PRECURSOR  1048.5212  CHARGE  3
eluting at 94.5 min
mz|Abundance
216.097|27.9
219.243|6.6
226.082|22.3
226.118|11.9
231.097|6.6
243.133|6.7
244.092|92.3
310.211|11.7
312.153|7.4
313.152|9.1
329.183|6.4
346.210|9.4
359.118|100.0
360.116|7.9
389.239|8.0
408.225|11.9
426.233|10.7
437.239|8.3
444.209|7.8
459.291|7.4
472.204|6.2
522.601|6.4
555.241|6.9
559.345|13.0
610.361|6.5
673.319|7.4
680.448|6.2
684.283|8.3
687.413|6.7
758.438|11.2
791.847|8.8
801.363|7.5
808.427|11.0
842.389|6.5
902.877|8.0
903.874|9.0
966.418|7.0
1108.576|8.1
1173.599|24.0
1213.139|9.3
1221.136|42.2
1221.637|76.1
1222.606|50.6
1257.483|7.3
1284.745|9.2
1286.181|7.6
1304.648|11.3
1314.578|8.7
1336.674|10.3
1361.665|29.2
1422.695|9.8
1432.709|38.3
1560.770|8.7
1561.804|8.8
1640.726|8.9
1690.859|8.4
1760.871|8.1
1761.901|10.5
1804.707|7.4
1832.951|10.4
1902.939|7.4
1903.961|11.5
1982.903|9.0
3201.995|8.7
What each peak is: 389.24 (y3); 559.35 (y5); 687.41 (y6); 758.44 (y7); 1173.60 (y11); 1304.65 (y12); 1361.67 (y13); 1432.71 (y14); 1760.87 (y17); 1902.94 (y19); 1108.58 (y22++); 1221.14 (y24++); 244.09 (b2); 359.12 (b3); 472.20 (b4); 226.08 (b2-H2O); 555.24 (b5-H2O); 684.28 (b6-H2O); 1222.61 (b11-H2O); 216.10 (a2); 444.21 (a4); 226.12 (internal PQ); 231.10 (internal TE); 243.13 (internal LE); 313.15 (internal PQS); 329.18 (internal QSI); 426.23 (internal PQSI); 1221.64 (y24++ M+1)
ID: NEDITEPQSILAAAEKAGMSAEQAQGLLEK at M+1, 80%; or NEDITEPQ[Deamidated]SILAAAEKAGMSAEQAQGLLEK, 10%

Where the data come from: Source organism: Homo sapiens. Experimental condition: clinical group: rheumatoid arthritis; material: CD4+ T cells; method: LC-MS/MS Q Exactive. The sample was digested using trypsin. Fragmentation method: HCD.